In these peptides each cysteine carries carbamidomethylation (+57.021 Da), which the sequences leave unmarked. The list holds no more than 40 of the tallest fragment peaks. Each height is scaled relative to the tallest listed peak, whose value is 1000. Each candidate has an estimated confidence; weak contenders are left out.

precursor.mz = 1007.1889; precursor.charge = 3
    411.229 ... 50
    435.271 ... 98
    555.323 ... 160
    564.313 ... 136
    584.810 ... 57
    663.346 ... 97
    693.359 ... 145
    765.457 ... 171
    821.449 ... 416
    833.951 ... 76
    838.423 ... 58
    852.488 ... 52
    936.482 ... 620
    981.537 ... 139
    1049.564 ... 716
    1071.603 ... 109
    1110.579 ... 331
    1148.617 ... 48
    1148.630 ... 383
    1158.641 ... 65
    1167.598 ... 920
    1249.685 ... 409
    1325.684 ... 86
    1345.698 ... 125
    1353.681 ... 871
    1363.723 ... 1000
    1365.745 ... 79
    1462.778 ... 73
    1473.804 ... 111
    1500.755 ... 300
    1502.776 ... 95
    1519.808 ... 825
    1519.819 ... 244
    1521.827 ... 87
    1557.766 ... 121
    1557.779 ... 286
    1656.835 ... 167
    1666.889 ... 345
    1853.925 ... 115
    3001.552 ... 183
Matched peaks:
- y3+, 435.27
- y4+, 564.31
- y5+, 693.36
- y6+, 821.45
- y6++, 411.23
- y7+, 936.48
- y8+, 1049.56
- y9+, 1148.63
- y10+, 1249.69
- y11+, 1363.72
- y12+, 1462.78
- y13+, 1519.81
- y14+, 1666.89
- y14++, 833.95
- b5+, 555.32
- b7+, 765.46
- b8+, 852.49
- b9+, 981.54
- b10+, 1110.58
- b11+, 1167.60
- b12+, 1353.68
- b13+, 1500.76
- b14+, 1557.77
- b15+, 1656.84
- y11-H2O+, 1345.70
- y13-NH3+, 1502.78
- b17-H2O+, 1853.93
- a12+, 1325.68
ID: RPTISPLSEEGWFGVNTVIDKEEFIR (99%)
Mods: none; Molecular formula: C137H211N35O42; Mass error: -0.1 ppm; Explained intensity: 86%; Backbone bonds with an ion: 18 of 25; Protein match: ATP phosphoribosyltransferase (hisG, A0A060HMB2); Position in protein: 272-297; Neutral mass: 3018.545 Da; Order taken from the database: R1-S5, P6-L7, F24-R26

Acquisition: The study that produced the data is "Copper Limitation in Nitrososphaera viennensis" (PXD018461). This sample is of Nitrososphaera viennensis EN76 origin. The enzyme used for digestion was trypsin. Measurements were performed with Q Exactive Plus as the instrument. Note that fragments of known charge are reported as if singly charged.